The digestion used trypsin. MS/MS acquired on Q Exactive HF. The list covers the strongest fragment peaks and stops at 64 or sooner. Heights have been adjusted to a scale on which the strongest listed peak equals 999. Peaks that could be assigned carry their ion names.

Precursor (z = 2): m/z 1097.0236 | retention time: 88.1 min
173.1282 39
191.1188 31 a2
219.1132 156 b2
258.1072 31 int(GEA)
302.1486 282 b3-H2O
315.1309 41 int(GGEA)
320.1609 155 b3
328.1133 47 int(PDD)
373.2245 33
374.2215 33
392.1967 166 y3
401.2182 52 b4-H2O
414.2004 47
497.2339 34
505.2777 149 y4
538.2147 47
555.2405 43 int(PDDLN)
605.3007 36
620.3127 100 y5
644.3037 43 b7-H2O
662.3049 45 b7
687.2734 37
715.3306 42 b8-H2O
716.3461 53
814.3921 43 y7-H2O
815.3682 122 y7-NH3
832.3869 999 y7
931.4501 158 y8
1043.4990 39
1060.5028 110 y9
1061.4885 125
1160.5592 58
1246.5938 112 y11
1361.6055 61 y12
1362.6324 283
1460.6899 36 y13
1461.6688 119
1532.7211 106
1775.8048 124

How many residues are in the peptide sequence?
Residue count: 21.

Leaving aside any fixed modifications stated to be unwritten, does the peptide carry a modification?
No, there is none to report.

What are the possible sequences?
FATVGGEAVDSVEVPDDLNMK
Estimated confidence: very strong, 99%

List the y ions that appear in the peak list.
y3, y4, y5, y7, y8, y9, y11, y12 and y13.

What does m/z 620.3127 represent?
The peak at m/z 620.3127 is y5: the last 5 residues (DLNMK), charge 1+.